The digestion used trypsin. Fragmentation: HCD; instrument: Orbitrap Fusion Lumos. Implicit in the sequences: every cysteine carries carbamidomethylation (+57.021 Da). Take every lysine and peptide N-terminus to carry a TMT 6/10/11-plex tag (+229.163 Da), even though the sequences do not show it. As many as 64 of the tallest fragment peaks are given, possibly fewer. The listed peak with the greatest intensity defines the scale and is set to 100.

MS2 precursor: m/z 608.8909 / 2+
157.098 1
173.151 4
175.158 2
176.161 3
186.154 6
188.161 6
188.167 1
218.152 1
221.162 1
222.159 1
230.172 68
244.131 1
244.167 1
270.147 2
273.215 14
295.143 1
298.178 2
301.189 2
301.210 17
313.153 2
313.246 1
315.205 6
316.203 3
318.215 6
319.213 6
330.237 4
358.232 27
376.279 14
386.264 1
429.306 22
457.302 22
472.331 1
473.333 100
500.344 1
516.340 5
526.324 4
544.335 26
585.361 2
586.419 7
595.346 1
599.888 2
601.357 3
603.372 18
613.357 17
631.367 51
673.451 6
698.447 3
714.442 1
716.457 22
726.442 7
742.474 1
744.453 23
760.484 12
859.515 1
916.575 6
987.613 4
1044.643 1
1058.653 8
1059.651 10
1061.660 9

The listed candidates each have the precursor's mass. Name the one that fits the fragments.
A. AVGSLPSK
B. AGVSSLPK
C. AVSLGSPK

B; AGVSSLPK.

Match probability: 0.99
Assigned peaks: y1 376.28 | y2 473.33 | y3 586.42 | y4 673.45 | y5 760.48 | y7 916.58 | b1 301.21 | b2 358.23 | b3 457.30 | b4 544.34 | b5 631.37 | b6 744.45 | y5-H2O 742.47 | b4-H2O 526.32 | b5-H2O 613.36 | b6-H2O 726.44 | a1 273.22 | a2 330.24 | a3 429.31 | a4 516.34 | a5 603.37 | a6 716.46 | precursor-H2O^2+ 599.89 | GV internal 157.10 | GVS internal 244.13 | SLP internal 298.18 | whole tag 230.17